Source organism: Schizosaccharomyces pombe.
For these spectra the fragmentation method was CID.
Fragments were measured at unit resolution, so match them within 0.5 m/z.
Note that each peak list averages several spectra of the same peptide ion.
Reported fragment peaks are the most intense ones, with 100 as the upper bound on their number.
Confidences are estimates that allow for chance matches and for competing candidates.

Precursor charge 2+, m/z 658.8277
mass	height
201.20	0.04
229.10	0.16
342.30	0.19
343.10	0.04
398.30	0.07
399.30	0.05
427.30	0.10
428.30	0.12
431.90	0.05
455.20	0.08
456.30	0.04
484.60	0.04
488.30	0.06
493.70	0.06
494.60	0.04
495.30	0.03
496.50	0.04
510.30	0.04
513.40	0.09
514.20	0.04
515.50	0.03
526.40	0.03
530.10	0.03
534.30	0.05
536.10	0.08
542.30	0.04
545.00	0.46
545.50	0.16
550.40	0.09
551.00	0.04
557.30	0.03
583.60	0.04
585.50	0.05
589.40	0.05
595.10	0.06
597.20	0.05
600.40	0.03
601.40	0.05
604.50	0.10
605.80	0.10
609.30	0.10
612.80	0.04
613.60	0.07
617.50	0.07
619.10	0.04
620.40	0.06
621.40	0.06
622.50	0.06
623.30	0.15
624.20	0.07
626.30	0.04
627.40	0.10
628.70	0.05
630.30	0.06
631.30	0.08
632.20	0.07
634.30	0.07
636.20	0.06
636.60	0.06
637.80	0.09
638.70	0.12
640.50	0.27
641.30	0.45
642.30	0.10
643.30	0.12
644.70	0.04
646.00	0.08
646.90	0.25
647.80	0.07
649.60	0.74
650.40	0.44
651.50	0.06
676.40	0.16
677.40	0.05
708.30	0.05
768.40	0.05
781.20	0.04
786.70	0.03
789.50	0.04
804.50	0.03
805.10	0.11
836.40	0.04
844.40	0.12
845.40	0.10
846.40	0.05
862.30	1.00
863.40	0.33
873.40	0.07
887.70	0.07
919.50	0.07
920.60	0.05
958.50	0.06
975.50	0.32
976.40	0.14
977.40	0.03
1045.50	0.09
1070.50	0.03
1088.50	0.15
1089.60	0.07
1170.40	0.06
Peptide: VELIGEYDNHK
Probability: 0.99
Formula: C58H89N15O20
Calculated mass: 1315.6408 Da
Intensity explained: 53%
Bond coverage: 9 of 10
Protein: Nucleoporin seh1 (seh1, Q10099)
Taxon: Schizosaccharomyces pombe
Residues the ladder does not order: N9-H10
Peak annotations: 862.30 [y7] | 649.60 [precursor-H2O 2+] | 545.00 [y9 2+] | 641.30 [b6] | 863.40 [y7 13C] | 975.50 [y8] | 342.30 [b3] | 229.10 [b2] | 676.40 [y5] | 623.30 [b6-H2O] | 1088.50 [y9] | 976.40 [y8 13C] | 844.40 [y7-H2O] | 805.10 [y6] | 642.30 [b6 13C] | 609.30 [y10 2+] | 427.30 [a4] | 513.40 [y4] | 455.20 [b4] | 624.20 [b6-H2O 13C] | 398.30 [y3] | 1089.60 [y9 13C] | 919.50 [b8] | 958.50 [y8-NH3] | 1170.40 [b10] | 677.40 [y5 13C] | 920.60 [b8 13C] | 201.20 [a2] | 804.50 [b7] | 1070.50 [y9-H2O]